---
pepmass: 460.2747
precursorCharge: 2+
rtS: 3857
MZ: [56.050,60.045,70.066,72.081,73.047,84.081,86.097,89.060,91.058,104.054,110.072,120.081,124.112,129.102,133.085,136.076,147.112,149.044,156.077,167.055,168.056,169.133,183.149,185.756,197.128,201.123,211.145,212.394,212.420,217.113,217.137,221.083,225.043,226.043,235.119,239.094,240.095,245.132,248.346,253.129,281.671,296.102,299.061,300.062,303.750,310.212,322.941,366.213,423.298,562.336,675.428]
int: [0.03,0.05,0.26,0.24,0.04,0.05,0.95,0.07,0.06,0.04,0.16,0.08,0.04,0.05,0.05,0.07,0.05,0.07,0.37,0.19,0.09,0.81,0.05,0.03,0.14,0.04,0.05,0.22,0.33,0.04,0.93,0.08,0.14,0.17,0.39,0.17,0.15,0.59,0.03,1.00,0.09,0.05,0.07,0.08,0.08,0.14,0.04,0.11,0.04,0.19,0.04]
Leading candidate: LMLPVLPH, confident, 98%
Modifications: none; Molecular formula: C44H74N10O9S; Precursor error: -1.4 ppm; Cleavages seen: 5 of 7; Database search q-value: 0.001; Protein: Isoleucine--tRNA ligase (ileS, A0A3F3H804); Cleavage: one end was not made by the enzyme; Order not shown by the fragments: L1-M2, P4-V5
Assigned peaks:
156.077  y_1
253.129  y_2
366.213  y_3
562.336  y_5
281.671  y_5 2+
245.132  b_2
235.119  y_2-H2O
217.137  a_2
169.133  int. PV-CO
183.149  int. LP-CO
197.128  int. PV
211.145  int. LP
310.212  int. LPV
423.298  int. LPVL
70.066  immonium P
72.081  immonium V
86.097  immonium L/I
104.054  immonium M
110.072  immonium H

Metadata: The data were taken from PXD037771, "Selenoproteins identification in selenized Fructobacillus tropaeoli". The sample was obtained from Fructobacillus tropaeoli. Recorded for this sample: strain: CRL 2034; material: cell-free extract; medium: MRSf; time: 24 h growth; extract: size-exclusion chromatography selenium peak fraction, trypsin digest. Enzyme: trypsin. The instrument in this experiment was Q Exactive HF; ions were fragmented by HCD.